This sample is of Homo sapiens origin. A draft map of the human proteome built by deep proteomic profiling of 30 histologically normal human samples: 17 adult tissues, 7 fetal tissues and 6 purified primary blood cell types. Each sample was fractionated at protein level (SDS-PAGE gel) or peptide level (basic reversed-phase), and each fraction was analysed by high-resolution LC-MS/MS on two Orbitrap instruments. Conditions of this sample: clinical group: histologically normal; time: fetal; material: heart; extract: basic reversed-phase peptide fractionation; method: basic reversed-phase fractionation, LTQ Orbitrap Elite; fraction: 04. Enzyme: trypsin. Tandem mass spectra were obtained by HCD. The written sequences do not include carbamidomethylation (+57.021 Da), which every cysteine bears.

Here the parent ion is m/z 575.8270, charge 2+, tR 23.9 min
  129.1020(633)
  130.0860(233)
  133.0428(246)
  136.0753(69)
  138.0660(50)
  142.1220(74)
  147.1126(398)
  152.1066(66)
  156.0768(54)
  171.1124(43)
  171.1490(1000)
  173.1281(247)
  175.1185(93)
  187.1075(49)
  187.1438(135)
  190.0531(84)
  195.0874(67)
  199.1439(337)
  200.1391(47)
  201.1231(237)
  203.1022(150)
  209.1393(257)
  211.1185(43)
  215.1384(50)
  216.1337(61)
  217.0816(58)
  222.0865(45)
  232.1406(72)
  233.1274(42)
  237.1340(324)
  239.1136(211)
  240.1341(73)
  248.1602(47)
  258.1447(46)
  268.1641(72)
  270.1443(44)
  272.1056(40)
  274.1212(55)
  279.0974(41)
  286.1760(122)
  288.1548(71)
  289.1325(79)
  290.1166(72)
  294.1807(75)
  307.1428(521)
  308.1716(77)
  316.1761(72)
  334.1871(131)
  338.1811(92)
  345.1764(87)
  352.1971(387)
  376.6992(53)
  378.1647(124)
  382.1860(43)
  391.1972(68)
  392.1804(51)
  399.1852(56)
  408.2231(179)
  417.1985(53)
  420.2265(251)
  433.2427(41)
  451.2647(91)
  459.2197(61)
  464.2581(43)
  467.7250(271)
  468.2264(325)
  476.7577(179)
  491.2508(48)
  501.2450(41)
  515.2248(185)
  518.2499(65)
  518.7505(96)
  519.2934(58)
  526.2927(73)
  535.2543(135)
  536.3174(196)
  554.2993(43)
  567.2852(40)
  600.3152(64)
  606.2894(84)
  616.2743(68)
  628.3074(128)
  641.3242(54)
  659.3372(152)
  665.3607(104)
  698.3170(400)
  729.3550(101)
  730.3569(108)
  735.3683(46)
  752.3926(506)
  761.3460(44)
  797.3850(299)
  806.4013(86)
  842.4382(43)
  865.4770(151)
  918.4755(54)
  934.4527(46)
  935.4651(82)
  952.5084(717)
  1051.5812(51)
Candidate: VVSLSEKNFK (99%)
Mods: none
Intensity explained: 40%
Bonds covered: 9 of 9
Precursor neutral mass: 1149.639 Da
Residues the ladder does not order: none
Annotation: 129.10 = y1-H2O; 130.09 = y1-NH3; 147.11 = y1; 171.15 = a2; 199.14 = b2; 268.16 = b3-H2O; 270.14 = int(SLS-H2O); 286.18 = b3; 288.15 = int(SLS); 294.18 = y2; 345.18 = int(SEK); 376.70 = y6^2+; 391.20 = y3-NH3; 408.22 = y3; 417.20 = int(SLSE); 433.24 = y7^2+; 459.22 = int(SEKN); 476.76 = y8^2+; 519.29 = y4-NH3; 526.29 = y9^2+; 536.32 = y4; 665.36 = y5; 735.37 = y6-NH3; 752.39 = y6; 865.48 = y7; 952.51 = y8; 1051.58 = y9